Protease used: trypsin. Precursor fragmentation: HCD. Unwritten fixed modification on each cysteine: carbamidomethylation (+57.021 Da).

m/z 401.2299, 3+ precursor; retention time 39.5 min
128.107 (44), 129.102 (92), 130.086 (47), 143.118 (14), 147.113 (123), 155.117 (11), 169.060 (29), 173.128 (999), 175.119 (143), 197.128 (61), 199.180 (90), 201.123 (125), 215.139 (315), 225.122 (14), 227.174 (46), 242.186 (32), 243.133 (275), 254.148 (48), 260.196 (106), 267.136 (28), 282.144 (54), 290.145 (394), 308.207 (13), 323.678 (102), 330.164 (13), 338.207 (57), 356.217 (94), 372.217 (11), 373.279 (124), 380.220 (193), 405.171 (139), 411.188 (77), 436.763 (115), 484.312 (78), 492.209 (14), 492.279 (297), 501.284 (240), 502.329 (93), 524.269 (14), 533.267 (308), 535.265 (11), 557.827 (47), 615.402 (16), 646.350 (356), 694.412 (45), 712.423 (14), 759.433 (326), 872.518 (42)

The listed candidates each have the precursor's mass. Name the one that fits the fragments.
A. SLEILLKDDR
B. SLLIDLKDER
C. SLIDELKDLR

A
The b and y ion matches total 15 for A, 4 for B and 4 for C.

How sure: 0.99
Ion assignments: 173.13 [a2], 290.15 [y2], 646.35 [y5], 759.43 [y6], 215.14 [internal-LE-CO], 533.27 [y4], 492.28 [y8-H2O²⁺], 243.13 [internal-LE], 501.28 [y8²⁺], 380.22 [y6²⁺], 175.12 [y1], 405.17 [y3], 201.12 [b2], 436.76 [y7²⁺], 323.68 [y5²⁺], 356.22 [internal-LEI], 199.18 [internal-IL-CO], 338.21 [internal-LEI-H2O], 557.83 [y9²⁺], 227.17 [internal-IL], 872.52 [y7], 242.19 [internal-LK], 267.14 [y4²⁺], 225.12 [internal-LE-H2O], 330.16 [b3], 372.22 [y9³⁺]